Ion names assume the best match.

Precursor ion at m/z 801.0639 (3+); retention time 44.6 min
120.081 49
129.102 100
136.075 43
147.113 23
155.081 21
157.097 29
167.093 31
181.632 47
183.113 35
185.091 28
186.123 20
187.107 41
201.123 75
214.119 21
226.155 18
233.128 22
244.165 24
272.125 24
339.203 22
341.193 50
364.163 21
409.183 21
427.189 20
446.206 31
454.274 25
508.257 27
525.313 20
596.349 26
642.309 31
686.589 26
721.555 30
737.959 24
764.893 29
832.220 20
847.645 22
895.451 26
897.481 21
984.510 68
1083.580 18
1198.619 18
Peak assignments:
mz,ion
147.113,y1
341.193,y2
454.274,y3
525.313,y4
596.349,y5
897.481,y8
984.510,y9
1083.580,y10
764.893,y14(2+)
427.189,b6
129.102,y1-H2O
409.183,b6-H2O
508.257,b7-H2O
446.206,internal PSFN
120.081,imm(F)
136.075,imm(Y)
Putative peptide: GGPGSAVSPYPSFNVSSDVAALH[Carbamidomethyl]K
Certainty: 0.40
Also possible: -
Measured neutral mass: 2400.170 Da

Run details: The sample is from Mus musculus. Sample details: material: keratinocytes; genotype: Cre-inducible TurboID-MAP3K1 transgenic. Peptides were generated by digestion with trypsin. Mass spectrometer Orbitrap Eclipse, fragmentation HCD.